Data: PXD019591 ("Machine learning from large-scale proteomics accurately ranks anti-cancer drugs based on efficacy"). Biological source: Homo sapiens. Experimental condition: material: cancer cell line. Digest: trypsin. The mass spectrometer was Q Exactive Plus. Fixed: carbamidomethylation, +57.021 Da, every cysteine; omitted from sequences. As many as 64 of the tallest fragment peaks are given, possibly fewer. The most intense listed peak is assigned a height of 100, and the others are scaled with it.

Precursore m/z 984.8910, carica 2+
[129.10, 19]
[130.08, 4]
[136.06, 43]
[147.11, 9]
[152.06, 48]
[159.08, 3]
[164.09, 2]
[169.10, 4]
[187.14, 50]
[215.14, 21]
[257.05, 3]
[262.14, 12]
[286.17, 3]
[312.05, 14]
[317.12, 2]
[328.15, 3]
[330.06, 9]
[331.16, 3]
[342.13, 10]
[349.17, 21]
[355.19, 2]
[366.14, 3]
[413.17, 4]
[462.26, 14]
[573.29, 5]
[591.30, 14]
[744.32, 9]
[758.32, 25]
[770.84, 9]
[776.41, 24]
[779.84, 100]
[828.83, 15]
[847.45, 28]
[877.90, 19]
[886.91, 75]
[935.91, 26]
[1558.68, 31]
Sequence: TIAS[Phospho]DS[Phospho]EEEAGKELSDK
Probability: 99%
Molecular formula: C73H123N19O40P2
Precursor mass error: +1.2 ppm
Share of listed intensity explained: 39%
Backbone bonds with an ion: 9 of 16
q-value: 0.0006
Protein: Protein IWS1 homolog (IWS1, Q96ST2)
Position in protein: 435-451
Precursor neutral mass: 1967.767 Da
Order not shown by the fragments: T1-I2, S4-E9, G11-K12
Fragment annotation:
129.10	y1-H2O
130.08	y1-NH3
147.11	y1
187.14	a2
215.14	b2
262.14	y2
286.17	b3
331.16	y3-H2O
349.17	y3
355.19	b4-H3PO4
462.26	y4
573.29	y5-H2O
591.30	y5
776.41	y7
828.83	y15-H3PO4++
847.45	y8
935.91	parent-H3PO4++